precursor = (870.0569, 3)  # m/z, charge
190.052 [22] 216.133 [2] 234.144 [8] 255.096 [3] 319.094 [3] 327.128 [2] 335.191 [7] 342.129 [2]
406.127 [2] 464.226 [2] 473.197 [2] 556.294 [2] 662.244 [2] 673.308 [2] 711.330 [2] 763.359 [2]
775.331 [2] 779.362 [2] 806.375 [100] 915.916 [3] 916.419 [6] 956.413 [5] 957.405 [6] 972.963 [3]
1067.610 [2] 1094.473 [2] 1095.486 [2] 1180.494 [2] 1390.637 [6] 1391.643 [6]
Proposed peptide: MESQQLSNYPHISHGSAC[Methylthio]ASVTSK - 0.60
Precursor neutral mass: 2607.149 Da
Assigned peaks:
234.144	y2
335.191	y3
956.413	y10
1180.494	y12
216.133	y2-H2O

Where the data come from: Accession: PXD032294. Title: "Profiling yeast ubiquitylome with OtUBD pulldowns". The biological source of the sample is Saccharomyces cerevisiae. Experimental condition: material: whole cell lysate, affinity pulldown eluate; medium: YPD; time: mid-exponential phase. Peptides were produced with trypsin as the protease. Spectrometer: Q Exactive.